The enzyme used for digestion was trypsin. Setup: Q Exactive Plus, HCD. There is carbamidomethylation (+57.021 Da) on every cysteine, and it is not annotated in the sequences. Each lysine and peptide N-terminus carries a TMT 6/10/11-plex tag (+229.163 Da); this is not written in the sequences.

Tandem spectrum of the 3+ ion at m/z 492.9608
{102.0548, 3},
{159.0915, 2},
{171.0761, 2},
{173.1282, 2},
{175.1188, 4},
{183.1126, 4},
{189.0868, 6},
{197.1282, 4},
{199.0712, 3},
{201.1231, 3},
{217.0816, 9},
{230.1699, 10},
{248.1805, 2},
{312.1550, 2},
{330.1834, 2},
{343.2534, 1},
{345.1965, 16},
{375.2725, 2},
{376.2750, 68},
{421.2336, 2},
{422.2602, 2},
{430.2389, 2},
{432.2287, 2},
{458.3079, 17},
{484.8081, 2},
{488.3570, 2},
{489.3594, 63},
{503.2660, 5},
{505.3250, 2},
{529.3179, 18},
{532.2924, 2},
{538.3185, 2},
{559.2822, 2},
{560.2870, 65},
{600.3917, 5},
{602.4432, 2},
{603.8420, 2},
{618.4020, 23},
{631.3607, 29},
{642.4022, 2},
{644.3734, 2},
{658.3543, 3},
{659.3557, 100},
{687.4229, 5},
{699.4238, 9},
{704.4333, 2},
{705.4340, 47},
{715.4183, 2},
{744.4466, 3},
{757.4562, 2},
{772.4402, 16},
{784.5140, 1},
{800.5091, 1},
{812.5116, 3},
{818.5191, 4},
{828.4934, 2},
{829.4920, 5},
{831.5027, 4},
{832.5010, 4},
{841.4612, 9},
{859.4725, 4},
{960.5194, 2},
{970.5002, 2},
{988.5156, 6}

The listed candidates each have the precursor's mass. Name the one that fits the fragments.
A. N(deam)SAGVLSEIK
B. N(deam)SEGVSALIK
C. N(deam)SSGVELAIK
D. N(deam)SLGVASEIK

A, peptide N(deam)SAGVLSEIK. The counts of b and y ions that match are 13 for A, 6 for B, 5 for C and 9 for D.

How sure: 0.99
Fragment assignments:
  376.2750 y1
  489.3594 y2
  618.4020 y3
  705.4340 y4
  818.5191 y5
  345.1965 b1
  432.2287 b2
  503.2660 b3
  560.2870 b4
  659.3557 b5
  772.4402 b6
  859.4725 b7
  988.5156 b8
  600.3917 y3-H2O
  687.4229 y4-H2O
  800.5091 y5-H2O
  841.4612 b7-H2O
  970.5002 b8-H2O
  532.2924 a4
  631.3607 a5
  744.4466 a6
  960.5194 a8
  173.1282 internal LS-CO
  183.1126 internal LS-H2O
  189.0868 internal SE-CO
  199.0712 internal SE-H2O
  201.1231 internal LS
  217.0816 internal SE
  102.0548 imm. E
  230.1699 intact tag